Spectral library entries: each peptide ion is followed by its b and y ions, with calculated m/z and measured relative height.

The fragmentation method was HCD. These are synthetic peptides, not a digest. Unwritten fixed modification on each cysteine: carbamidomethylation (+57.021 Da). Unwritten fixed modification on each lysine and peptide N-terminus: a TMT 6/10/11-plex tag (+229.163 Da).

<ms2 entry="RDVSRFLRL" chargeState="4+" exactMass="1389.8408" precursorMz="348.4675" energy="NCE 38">
<mzs>132.102 193.639 251.153 281.838 288.203 300.687 330.861 344.203 386.271 396.248 401.287 420.589 422.254 445.782 495.788 501.298 503.296 548.355 552.330 600.367</mzs>
<intensities>8 28 100 42 85 11 11 20 3 45 49 2 9 24 4 3 16 35 10 3</intensities>
<ann>"y1" "b1 2+" "b2 2+" "b5 3+" "y2" "b3 2+" "b6 3+" "b4 2+" "b1" "y6 2+" "y3" "b8 3+" "b5 2+" "y7 2+" "b6 2+" "b2" "y8 2+" "y4" "b7 2+" "b3"</ann>
</ms2>

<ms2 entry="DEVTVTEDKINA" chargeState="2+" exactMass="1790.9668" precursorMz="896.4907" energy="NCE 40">
<mzs>345.197 474.240 573.308 674.356 674.440 738.403 773.424 789.467 874.472 918.509 1003.515 1019.557 1118.542 1219.673</mzs>
<intensities>58 100 44 49 30 17 32 13 15 7 10 19 45 7</intensities>
<ann>"b1" "b2" "b3" "b4" "y4" "b9 2+" "b5" "y5" "b6" "y6" "b7" "y7" "b8" "y9"</ann>
</ms2>

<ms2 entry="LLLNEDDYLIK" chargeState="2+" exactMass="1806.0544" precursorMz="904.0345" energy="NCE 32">
<mzs>343.254 376.276 456.338 489.360 569.422 602.444 683.465 765.507 812.508 880.534 927.535 995.561 1042.562 1124.604 1205.625 1238.647 1318.709 1351.731 1431.793 1464.815</mzs>
<intensities>84 100 75 42 44 20 18 49 14 25 20 11 37 8 16 19 19 17 14 16</intensities>
<ann>"b1" "y1" "b2" "y2" "b3" "y3" "b4" "y4" "b5" "y5" "b6" "y6" "b7" "y7" "b8" "y8" "b9" "y9" "b10" "y10"</ann>
</ms2>

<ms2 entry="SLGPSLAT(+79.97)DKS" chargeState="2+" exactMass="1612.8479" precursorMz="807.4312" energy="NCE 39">
<mzs>317.202 430.286 463.308 487.308 578.335 671.393 784.477 855.514</mzs>
<intensities>74 45 100 47 20 23 18 12</intensities>
<ann>"b1" "b2" "y2" "b3" "y3" "b5" "b6" "b7"</ann>
</ms2>

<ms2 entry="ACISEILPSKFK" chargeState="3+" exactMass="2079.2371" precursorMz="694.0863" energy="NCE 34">
<mzs>301.207 376.276 440.805 461.238 484.321 523.344 532.847 574.322 589.389 645.931 661.354 710.452 753.968 779.457 790.397 810.510 852.992 880.602 890.526 903.481 967.634 1016.565 1064.687 1177.771</mzs>
<intensities>16 13 3 12 1 12 100 13 24 15 5 5 13 8 27 4 4 1 8 20 3 15 26 3</intensities>
<ann>"b1" "y1" "y3 2+" "b2" "y4 2+" "y2" "y5 2+" "b3" "y6 2+" "y7 2+" "b4" "y8 2+" "y9 2+" "b10 2+" "b5" "y10 2+" "b11 2+" "y3" "y11 2+" "b6" "y4" "b7" "y5" "y6"</ann>
</ms2>

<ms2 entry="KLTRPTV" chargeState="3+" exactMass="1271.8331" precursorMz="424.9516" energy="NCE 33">
<mzs>118.086 219.134 294.218 316.187 350.760 401.284 472.288 479.334 573.336 686.420</mzs>
<intensities>50 25 69 75 100 94 19 69 44 62</intensities>
<ann>"y1" "y2" "b1 2+" "y3" "b2 2+" "b3 2+" "y4" "b4 2+" "y5" "y6"</ann>
</ms2>

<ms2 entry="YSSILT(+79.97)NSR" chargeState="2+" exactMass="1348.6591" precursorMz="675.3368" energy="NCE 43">
<mzs>175.119 262.151 376.194 393.234 480.266 567.298 680.382 793.466</mzs>
<intensities>81 18 18 35 24 100 51 12</intensities>
<ann>"y1" "y2" "y3" "b1" "b2" "b3" "b4" "b5"</ann>
</ms2>

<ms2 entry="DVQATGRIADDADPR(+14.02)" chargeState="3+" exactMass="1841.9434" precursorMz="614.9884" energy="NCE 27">
<mzs>189.135 286.187 345.197 444.266 572.324 628.843 643.361 686.357 749.884 779.389</mzs>
<intensities>1 63 5 1 2 3 1 4 1 100</intensities>
<ann>"y1" "y2" "b1" "b2" "b3" "b10 2+" "b4" "b11 2+" "y14 2+" "b13 2+"</ann>
</ms2>

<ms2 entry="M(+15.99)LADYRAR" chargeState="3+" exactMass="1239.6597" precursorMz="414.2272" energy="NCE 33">
<mzs>175.119 246.156 283.164 377.206 432.738 676.354</mzs>
<intensities>2 2 100 1 1 3</intensities>
<ann>"y1" "y2" "y4 2+" "b1" "y7 2+" "b4"</ann>
</ms2>

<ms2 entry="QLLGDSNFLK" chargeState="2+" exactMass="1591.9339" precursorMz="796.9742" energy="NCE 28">
<mzs>358.229 376.276 471.313 489.360 584.397 618.363 636.428 641.418 750.471 756.445 837.503 843.477 952.530 957.520 1009.552 1104.589 1122.636 1217.673 1235.720</mzs>
<intensities>100 82 76 25 64 2 12 12 8 83 72 6 5 9 34 8 19 10 18</intensities>
<ann>"b1" "y1" "b2" "y2" "b3" "y9 2+" "y3" "b4" "y4" "b5" "y5" "b6" "y6" "b7" "y7" "b8" "y8" "b9" "y9"</ann>
</ms2>